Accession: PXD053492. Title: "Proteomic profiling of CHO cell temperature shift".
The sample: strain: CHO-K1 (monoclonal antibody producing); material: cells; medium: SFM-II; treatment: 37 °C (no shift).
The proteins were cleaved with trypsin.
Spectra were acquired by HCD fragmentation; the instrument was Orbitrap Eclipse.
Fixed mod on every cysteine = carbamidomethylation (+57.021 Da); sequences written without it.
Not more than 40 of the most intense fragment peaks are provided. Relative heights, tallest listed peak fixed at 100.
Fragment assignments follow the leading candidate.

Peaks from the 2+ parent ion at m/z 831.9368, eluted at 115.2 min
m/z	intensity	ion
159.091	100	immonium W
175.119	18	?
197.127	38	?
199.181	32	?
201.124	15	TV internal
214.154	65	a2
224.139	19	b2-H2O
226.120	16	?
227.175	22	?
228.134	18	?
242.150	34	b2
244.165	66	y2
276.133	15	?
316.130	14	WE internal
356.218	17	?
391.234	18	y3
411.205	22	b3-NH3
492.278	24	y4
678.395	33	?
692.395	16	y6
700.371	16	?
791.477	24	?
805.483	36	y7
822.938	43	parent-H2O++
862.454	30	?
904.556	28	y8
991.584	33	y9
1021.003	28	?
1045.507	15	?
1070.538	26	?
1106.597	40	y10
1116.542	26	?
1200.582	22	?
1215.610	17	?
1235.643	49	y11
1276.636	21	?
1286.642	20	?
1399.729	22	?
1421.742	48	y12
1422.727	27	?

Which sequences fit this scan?
1) QLWEDSVLTVTFPK (confidence 99%)
Apparently also in the isolation window: LLEVSDDPQVLAVAAHDVGEYVR [z=3] - 175.119: y1; 227.175: b2; 356.218: b3; 1045.507: y9; 1116.542: y10; 1215.610: y11; 1286.642: y12; 1399.729: y13